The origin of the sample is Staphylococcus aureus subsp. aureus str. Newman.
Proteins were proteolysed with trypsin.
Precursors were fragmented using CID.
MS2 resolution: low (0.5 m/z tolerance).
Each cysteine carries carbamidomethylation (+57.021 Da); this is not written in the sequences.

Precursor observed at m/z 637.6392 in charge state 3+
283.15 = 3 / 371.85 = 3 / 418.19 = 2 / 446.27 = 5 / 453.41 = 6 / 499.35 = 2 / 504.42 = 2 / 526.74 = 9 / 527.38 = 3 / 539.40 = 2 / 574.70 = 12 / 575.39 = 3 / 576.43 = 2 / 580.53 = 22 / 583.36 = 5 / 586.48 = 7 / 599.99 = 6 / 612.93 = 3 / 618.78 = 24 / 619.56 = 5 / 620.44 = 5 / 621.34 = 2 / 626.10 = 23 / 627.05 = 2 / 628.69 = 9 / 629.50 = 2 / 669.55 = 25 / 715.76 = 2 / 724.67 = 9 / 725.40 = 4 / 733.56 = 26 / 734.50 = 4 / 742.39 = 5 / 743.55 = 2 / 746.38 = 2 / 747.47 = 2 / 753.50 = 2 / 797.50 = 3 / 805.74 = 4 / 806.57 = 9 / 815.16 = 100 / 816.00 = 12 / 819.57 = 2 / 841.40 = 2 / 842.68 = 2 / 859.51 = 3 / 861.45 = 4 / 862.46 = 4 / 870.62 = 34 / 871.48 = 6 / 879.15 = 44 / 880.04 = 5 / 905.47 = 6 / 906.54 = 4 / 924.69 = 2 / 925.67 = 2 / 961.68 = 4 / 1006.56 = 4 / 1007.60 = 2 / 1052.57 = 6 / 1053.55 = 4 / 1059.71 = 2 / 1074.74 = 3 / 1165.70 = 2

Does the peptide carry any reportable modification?
None to report.

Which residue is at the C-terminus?
Lysine (K).

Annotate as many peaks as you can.
| m/z | ion |
|---|---|
| 283.15 | b3 |
| 371.85 | y6^2+ |
| 446.27 | b4 |
| 453.41 | y7^2+ |
| 526.74 | y8^2+ |
| 527.38 | y4 |
| 574.70 | y9-H2O^2+ or y9-NH3^2+ |
| 580.53 | y14-H2O^3+ |
| 583.36 | y9^2+ |
| 618.78 | y10^2+ or y15^3+ |
| 669.55 | y11^2+ |
| 724.67 | y12-H2O^2+ |
| 725.40 | y6-NH3 |
| 733.56 | y12^2+ |
| 742.39 | y6 |
| 743.55 | y6 isotope |
| 746.38 | b7 |
| 815.16 | y13^2+ |
| 859.51 | b8 |
| 879.15 | y14^2+ |
| 905.47 | y7 |
| 906.54 | y7 isotope |
| 1006.56 | b9 |
| 1007.60 | b9 isotope |
| 1052.57 | y8 |
| 1053.55 | y8 isotope |
| 1165.70 | y9 |

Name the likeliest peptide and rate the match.
1. GPQYQTAIFYTNDHQK (99%)

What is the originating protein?
Peptide methionine sulfoxide reductase MsrA 1 (msrA1, P0A081), residues 92 to 107.

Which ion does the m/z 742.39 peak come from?
Peak at m/z 742.39, assigned y6: the last 6 residues (TNDHQK), charge 1+.

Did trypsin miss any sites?
None.

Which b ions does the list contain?
b3, b4, b7, b8 and b9.